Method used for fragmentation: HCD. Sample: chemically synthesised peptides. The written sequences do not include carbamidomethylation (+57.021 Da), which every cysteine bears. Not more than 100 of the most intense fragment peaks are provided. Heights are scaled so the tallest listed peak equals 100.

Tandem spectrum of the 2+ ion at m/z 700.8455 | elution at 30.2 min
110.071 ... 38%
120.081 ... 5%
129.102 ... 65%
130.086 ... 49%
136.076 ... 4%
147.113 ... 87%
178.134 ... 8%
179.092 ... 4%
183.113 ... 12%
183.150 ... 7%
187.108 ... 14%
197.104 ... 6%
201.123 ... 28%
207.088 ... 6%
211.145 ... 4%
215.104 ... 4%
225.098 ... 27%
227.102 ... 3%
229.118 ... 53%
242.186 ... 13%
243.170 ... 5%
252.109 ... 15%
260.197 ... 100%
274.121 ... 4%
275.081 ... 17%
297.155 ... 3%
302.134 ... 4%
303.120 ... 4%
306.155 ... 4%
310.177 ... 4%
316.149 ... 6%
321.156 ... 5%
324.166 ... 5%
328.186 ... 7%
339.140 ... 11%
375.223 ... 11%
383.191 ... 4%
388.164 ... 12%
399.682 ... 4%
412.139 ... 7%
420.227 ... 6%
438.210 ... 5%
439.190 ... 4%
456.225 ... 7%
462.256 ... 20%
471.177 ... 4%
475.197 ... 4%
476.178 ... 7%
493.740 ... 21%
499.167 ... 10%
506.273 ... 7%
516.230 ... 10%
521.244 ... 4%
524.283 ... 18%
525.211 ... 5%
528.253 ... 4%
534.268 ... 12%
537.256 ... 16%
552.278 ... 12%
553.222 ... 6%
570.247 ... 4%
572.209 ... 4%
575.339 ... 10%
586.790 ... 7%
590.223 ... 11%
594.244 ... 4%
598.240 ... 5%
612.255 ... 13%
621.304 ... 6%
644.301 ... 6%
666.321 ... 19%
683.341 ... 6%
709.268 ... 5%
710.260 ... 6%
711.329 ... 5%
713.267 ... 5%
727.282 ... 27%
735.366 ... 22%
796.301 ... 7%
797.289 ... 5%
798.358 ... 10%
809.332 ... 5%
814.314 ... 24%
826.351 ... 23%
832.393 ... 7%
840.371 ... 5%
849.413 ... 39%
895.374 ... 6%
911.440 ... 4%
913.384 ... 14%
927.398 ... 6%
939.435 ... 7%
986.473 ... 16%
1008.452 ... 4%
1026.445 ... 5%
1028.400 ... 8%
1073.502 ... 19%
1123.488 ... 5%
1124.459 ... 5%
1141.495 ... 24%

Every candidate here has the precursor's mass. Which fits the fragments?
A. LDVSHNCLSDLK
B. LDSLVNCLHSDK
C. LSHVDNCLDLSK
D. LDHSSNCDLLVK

The peptide is LDVSHNCLSDLK (A). Series b and y, matched ions: 20 for A, 5 for B, 11 for C and 5 for D.

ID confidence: high, 99%
Fragment ions:
  110.071 imm H
  129.102 y(1)-H2O
  130.086 y(1)-NH3
  147.113 y(1)
  187.108 internal VS
  197.104 internal SH-CO
  201.123 a(2)
  207.088 internal SH-H2O
  215.104 internal DV
  225.098 internal SH
  229.118 b(2)
  242.186 y(2)-H2O
  243.170 y(2)-NH3
  252.109 internal HN
  260.197 y(2)
  274.121 internal CL
  275.081 internal NC
  302.134 internal DVS
  306.155 internal VSH-H2O
  310.177 b(3)-H2O
  316.149 internal LSD
  324.166 internal VSH
  328.186 b(3)
  339.140 internal SHN
  375.223 y(3)
  388.164 internal NCL
  412.139 internal HNC
  438.210 internal VSHN
  462.256 y(4)
  475.197 internal NCLS
  476.178 internal CLSD
  493.740 y(8)(2+)
  524.283 a(5)
  528.253 y(9)-H2O(2+)
  534.268 b(5)-H2O
  537.256 y(9)(2+)
  552.278 b(5)
  575.339 y(5)
  586.790 y(10)(2+)
  644.301 y(11)(2+)
  666.321 b(6)
  735.366 y(6)
  798.358 a(7)
  809.332 b(7)-NH3
  826.351 b(7)
  832.393 y(7)-NH3
  849.413 y(7)
  911.440 a(8)
  939.435 b(8)
  986.473 y(8)
  1008.452 b(9)-H2O
  1073.502 y(9)
  1123.488 b(10)-H2O
  1124.459 b(10)-NH3
  1141.495 b(10)